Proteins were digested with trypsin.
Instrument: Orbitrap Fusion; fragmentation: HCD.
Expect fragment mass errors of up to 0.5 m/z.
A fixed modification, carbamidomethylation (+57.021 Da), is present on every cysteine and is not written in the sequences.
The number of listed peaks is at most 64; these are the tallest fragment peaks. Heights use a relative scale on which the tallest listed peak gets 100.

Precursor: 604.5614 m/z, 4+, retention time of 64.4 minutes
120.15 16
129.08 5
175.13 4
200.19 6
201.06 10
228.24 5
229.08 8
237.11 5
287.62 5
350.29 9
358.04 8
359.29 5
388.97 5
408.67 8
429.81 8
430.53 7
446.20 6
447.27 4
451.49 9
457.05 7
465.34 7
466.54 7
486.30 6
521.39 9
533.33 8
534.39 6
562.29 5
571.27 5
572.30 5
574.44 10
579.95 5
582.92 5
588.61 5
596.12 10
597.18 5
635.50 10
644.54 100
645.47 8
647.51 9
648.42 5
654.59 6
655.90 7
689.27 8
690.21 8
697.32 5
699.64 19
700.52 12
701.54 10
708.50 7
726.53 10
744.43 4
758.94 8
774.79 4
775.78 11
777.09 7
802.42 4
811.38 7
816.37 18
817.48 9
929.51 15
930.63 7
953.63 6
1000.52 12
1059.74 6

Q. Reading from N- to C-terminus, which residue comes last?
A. Lysine, i.e. K.

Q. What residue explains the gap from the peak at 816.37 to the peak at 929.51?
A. Gap of 113.14 observed, consistent with residue mass 113.08 for leucine or isoleucine (L/I).

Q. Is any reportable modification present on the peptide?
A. No, none to report.

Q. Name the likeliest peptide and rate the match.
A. SGDAKLEDLAQPMEQIDGTLRK
Certainty: confident

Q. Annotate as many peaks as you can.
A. y5 574.44; y7 802.42; y9 1059.74; y10 2+ 596.12; y11 2+ 644.54; y12 2+ 708.50; b6 572.30; b8 816.37; b8 2+ 408.67; b9 929.51; y11-H2O 2+ 635.50; y12-H2O 2+ 699.64; b10 or b19 2+ 1000.52; b8 isotope 817.48

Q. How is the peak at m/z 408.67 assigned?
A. Peak m/z 408.67 -> b8 2+: the first 8 residues (SGDAKLED), charge 2+.